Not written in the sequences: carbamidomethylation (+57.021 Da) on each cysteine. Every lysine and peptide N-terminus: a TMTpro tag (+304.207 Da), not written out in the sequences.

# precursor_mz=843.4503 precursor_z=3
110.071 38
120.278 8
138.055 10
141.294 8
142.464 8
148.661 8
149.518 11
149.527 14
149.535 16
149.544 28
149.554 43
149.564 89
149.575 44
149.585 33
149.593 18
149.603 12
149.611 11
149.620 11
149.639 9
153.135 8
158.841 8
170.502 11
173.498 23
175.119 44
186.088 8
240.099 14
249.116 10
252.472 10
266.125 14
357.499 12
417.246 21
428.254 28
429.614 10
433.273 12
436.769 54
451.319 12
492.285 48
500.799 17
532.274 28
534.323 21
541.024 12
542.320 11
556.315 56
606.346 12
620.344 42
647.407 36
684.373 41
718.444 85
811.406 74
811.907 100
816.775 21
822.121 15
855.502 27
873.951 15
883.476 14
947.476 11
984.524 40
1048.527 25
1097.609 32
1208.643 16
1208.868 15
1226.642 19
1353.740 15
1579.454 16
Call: QTIAHQQQQLTNLQM[Oxidation]AAQR
Chance of being right: 99%
Mods: oxidation on M15; Error: +1.6 ppm; Matched intensity: 39%; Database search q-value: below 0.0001; Source protein: Isoform 2 of Poly(U)-binding-splicing factor PUF60 (Puf60, Q3UEB3-2); Position in protein: 91-109; Precursor neutral mass: 2527.329 Da; Order not fixed by the main ion series: N12-Q18
Assigned peaks:
110.071 38 [immonium H]
120.278 8 [unknown]
138.055 10 [unknown]
141.294 8 [unknown]
142.464 8 [unknown]
148.661 8 [unknown]
149.518 11 [unknown]
149.527 14 [unknown]
149.535 16 [unknown]
149.544 28 [unknown]
149.554 43 [unknown]
149.564 89 [unknown]
149.575 44 [unknown]
149.585 33 [unknown]
149.593 18 [unknown]
149.603 12 [unknown]
149.611 11 [unknown]
149.620 11 [unknown]
149.639 9 [unknown]
153.135 8 [unknown]
158.841 8 [unknown]
170.502 11 [unknown]
173.498 23 [unknown]
175.119 44 [y1]
186.088 8 [unknown]
240.099 14 [unknown]
249.116 10 [unknown]
252.472 10 [unknown]
266.125 14 [unknown]
357.499 12 [unknown]
417.246 21 [unknown]
428.254 28 [b5++]
429.614 10 [unknown]
433.273 12 [b1]
436.769 54 [unknown]
451.319 12 [unknown]
492.285 48 [b6++]
500.799 17 [unknown]
532.274 28 [unknown]
534.323 21 [b2]
541.024 12 [unknown]
542.320 11 [unknown]
556.315 56 [b7++]
606.346 12 [unknown]
620.344 42 [b8++]
647.407 36 [b3]
684.373 41 [b9++]
718.444 85 [b4]
811.406 74 [unknown]
811.907 100 [unknown]
816.775 21 [unknown]
822.121 15 [parent-CH4SO+++]
855.502 27 [b5]
873.951 15 [unknown]
883.476 14 [y8-CH4SO]
947.476 11 [y8]
984.524 40 [y9-CH4SO]
1048.527 25 [y9]
1097.609 32 [y10-CH4SO]
1208.643 16 [unknown]
1208.868 15 [unknown]
1226.642 19 [unknown]
1353.740 15 [unknown]
1579.454 16 [unknown]

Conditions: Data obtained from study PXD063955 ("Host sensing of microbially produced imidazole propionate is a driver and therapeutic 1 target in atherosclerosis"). Derived from Mus musculus. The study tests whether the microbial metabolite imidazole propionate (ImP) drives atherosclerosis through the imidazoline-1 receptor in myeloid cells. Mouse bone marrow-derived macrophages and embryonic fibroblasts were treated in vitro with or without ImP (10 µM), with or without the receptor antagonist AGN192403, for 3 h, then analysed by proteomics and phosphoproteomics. The proteins underwent trypsin digestion. The instrument in this experiment was Orbitrap Fusion; ions were fragmented by HCD.